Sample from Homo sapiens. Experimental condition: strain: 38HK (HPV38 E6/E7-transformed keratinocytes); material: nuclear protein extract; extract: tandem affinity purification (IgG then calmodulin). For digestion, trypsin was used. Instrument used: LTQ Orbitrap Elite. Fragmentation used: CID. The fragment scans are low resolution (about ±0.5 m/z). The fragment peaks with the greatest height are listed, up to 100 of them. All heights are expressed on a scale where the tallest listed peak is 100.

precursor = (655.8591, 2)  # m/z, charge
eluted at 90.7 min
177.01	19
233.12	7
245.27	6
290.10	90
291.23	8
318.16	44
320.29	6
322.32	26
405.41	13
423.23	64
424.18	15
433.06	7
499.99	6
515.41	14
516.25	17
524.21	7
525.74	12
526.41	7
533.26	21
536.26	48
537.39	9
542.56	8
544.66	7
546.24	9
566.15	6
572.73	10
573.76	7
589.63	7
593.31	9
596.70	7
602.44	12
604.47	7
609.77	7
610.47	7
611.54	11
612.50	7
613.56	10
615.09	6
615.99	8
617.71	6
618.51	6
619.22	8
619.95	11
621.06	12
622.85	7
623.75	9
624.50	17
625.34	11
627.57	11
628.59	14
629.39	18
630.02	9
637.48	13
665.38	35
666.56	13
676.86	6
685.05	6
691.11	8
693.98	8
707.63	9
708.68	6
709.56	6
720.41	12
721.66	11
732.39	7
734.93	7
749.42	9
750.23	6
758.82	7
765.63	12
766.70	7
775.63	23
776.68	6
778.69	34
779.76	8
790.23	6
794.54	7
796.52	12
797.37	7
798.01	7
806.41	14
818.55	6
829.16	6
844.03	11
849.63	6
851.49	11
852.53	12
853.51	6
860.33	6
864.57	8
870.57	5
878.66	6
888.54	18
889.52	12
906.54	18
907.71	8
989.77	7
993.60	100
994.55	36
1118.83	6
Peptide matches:
1. [Carbamidomethyl]-FLSQLEITFR (confidence 0.70)
Fragment matches:
* 993.60 = y8
* 290.10 = a2
* 423.23 = y3
* 536.26 = y4
* 318.16 = b2
* 994.55 = y8 M+1
* 665.38 = y5
* 778.69 = y6
* 322.32 = y2
* 775.63 = b6
* 533.26 = b4
* 177.01 = a1
* 906.54 = y7
* 888.54 = b7
* 629.39 = b5-17
* 516.25 = b4-17
* 424.18 = y3 M+1
* 515.41 = b4-18
* 666.56 = y5 M+1
* 405.41 = b3 or y3-18
* 889.52 = b7 M+1
* 537.39 = y4 M+1
* 907.71 = y7 M+1
* 779.76 = y6 M+1
* 989.77 = b8
* 776.68 = b6 M+1
* 870.57 = b7-18